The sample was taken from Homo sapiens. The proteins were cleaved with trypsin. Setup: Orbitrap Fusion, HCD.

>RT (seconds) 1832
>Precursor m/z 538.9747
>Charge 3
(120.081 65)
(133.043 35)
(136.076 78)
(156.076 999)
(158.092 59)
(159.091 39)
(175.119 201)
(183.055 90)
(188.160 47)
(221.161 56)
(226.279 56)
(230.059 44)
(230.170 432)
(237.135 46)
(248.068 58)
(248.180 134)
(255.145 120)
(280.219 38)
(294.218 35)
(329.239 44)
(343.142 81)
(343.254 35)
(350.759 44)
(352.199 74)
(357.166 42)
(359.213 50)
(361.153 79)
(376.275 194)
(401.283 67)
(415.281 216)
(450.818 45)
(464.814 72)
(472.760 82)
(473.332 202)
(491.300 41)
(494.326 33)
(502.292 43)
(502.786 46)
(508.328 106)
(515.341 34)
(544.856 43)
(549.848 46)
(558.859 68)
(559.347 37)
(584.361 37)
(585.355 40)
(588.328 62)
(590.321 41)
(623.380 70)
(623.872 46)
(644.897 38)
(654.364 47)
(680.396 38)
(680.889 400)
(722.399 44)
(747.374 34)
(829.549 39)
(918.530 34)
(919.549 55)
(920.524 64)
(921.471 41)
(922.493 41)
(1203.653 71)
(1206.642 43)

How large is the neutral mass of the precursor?
1613.902 Da, found by subtracting 1.00728 from the m/z and multiplying the difference by 3.

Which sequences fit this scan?
(+229.16)-K(+229.16)LEVSTEDVH - almost certain

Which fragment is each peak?
156.076 (y1), 230.170 (whole tag), 680.889 (b8^2), 415.281 (b3^2), 255.145 (y2), 508.328 (b5^2), 464.814 (b4^2), 623.380 (b7^2), 558.859 (b6^2), 237.135 (y2-H2O), 549.848 (b6-H2O^2), 350.759 (b2^2), 829.549 (b3), 294.218 (b1^2)

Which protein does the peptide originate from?
Transcription factor E2F8 (E2F8, A0AVK6), residues 858 to 867.

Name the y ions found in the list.
y1 and y2.

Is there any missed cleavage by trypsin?
No cut occurred after K1, so the count is 1.

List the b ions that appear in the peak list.
b1, b2, b3, b4, b5, b6, b7 and b8.